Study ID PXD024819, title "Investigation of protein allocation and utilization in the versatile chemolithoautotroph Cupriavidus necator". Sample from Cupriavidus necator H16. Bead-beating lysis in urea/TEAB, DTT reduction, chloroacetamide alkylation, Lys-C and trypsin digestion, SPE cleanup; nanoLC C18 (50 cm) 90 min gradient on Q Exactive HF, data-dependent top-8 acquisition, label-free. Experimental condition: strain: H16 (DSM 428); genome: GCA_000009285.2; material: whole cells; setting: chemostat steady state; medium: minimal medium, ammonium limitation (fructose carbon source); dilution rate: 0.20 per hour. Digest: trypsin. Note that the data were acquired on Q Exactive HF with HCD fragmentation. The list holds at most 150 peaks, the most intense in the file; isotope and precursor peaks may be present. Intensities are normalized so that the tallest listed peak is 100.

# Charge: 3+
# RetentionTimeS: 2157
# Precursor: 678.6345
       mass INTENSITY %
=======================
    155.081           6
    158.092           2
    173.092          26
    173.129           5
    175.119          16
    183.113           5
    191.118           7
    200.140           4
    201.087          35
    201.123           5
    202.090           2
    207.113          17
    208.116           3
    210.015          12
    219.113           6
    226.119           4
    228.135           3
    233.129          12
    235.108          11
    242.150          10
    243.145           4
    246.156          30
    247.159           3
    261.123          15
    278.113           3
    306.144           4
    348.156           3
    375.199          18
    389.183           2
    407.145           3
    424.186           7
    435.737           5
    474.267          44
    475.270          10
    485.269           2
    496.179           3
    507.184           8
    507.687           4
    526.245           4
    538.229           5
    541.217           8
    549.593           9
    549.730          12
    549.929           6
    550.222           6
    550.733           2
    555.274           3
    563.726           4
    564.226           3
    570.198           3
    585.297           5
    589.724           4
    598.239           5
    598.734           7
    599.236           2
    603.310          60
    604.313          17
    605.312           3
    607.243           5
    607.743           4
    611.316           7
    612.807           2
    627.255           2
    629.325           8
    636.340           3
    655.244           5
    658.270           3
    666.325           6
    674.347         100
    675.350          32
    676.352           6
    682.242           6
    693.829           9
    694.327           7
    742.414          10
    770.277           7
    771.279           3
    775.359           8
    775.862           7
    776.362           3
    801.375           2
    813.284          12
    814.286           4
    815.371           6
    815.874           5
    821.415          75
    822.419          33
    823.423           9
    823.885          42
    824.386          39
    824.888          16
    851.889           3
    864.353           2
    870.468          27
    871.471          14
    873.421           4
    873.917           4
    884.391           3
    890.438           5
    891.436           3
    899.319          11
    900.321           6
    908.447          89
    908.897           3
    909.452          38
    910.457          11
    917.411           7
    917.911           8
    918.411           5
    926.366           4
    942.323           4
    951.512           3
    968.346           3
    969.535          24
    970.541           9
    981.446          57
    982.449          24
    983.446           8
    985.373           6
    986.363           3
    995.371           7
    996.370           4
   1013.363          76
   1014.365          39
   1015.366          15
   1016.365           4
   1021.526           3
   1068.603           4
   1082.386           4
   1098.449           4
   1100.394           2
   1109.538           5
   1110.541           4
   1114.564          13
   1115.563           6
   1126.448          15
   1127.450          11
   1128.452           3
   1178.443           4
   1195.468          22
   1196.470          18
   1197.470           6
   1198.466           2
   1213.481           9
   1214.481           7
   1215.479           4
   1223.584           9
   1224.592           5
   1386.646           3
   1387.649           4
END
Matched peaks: y1 +R 175.119, y2 +A 246.156, y3 +E 375.199, y4 +V 474.267, y5 +E 603.310, y6 +A 674.347, y7 +F 821.415, y8 +S 908.447, y9 +I 1021.526, y15(2+) 851.889, y16(2+) +M 917.411, b2 +AE 201.087, b7 770.277, b8 +E 899.319, b9 +N 1013.363, b9(2+) 507.184, b10 +I 1126.448, b10(2+) 563.726, b11 +S 1213.481, b11(2+) 607.243, y1-NH3 158.092, y5-H2O 585.297, y8-H2O 890.438, y16-NH3(2+) 908.897, b11-H2O 1195.468, b11-H2O(2+) 598.239, b11-NH3(2+) 598.734, a2 173.092, a9 985.373, a10 1098.449, internal IS-CO 173.129, internal IS-H2O 183.113, internal FA-CO 191.118, internal NI-CO 200.140, internal IS 201.123, internal SF-CO 207.113, internal FA 219.113, internal NI 228.135, internal SF 235.108, internal SFA 306.144, internal FAE 348.156, internal HDEN 496.179, b2 13C 202.090, internal SF-CO 13C 208.116, y2 13C 247.159, y4 13C 475.270, b9(2+) 13C 507.687, b10(2+) 13C 564.226, b11-NH3(2+) 13C 599.236, y5 13C 604.313, y5 13C2 605.312, b11(2+) 13C 607.743, y6 13C 675.350, y6 13C2 676.352, b7 13C 771.279, y7 13C 822.419, y7 13C2 823.423, y8-H2O 13C 891.436, b8 13C 900.321, y8 13C 909.452, y8 13C2 910.457, y16(2+) 13C 917.911, y16(2+) 13C2 918.411, b9 13C 1014.365, b9 13C2 1015.366, b9 13C3 1016.365, b10 13C 1127.450, b10 13C2 1128.452, b11-H2O 13C 1196.470, b11-H2O 13C2 1197.470, b11-H2O 13C3 1198.466, b11 13C 1214.481, b11 13C2 1215.479
Ranking:
#1 AEMGEHDENISFAEVEAR (0.99)
Modified residues: none
Intensity explained: 64%
Cleavages seen: 13 of 17
Protein match: Phosphoribosylaminoimidazole-succinocarboxamide synthase (purC, Q0KE53)
Protein positions: 157-174
Residues the ladder does not order: A1-E2, G4-D7
Looks chimeric with: KVGADASLQVVPYYNKPTQEGMYR, 4+, precursor 679.35. Ions: y4 526.245, b7 629.325, b8 742.414, b9 870.468, y7 884.391, b10 969.535, y8 981.446, b11 1068.603, y9 1109.538, y10 1223.584, y11 1386.646